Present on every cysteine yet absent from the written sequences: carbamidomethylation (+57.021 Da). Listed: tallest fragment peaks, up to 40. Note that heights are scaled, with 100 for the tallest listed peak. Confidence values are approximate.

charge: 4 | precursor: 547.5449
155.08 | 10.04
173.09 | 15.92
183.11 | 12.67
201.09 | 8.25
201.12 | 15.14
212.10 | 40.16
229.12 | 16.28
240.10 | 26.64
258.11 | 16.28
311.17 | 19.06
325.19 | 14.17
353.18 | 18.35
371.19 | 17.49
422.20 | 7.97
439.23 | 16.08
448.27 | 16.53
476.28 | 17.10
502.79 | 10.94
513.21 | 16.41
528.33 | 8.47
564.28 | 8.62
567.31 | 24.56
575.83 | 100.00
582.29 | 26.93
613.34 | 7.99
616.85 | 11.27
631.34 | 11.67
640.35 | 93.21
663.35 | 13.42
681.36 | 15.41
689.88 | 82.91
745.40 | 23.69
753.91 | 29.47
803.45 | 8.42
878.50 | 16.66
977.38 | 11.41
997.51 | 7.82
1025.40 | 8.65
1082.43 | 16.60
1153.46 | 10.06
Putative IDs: {"EQLPNVQVEGPTPNRPRKQ": "very strong"}
Formula: C93H155N31O30; Mass error: -2.3 ppm; Matched intensity: 81%; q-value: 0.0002; Taxon: Mus musculus; Measured neutral mass: 2186.150 Da
Annotated peaks:
155.08	internal GP
201.12	internal VE-CO
212.10	internal PN
229.12	internal VE
240.10	b2-H2O
258.11	b2
311.17	internal PNV
325.19	internal LPN
353.18	b3-H2O
371.19	b3
439.23	internal PNVQ
448.27	y7²⁺
528.33	y4
564.28	b5-H2O
567.31	y10-NH3²⁺
575.83	y10²⁺
582.29	b5
631.34	y11-H2O²⁺
640.35	y11²⁺
663.35	b6-H2O
681.36	b6
689.88	y12²⁺
745.40	y13-NH3²⁺
753.91	y13²⁺
803.45	y14²⁺
878.50	y7-NH3

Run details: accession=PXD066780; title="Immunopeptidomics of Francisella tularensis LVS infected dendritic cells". Protease digestion: not performed. The data come from Q Exactive.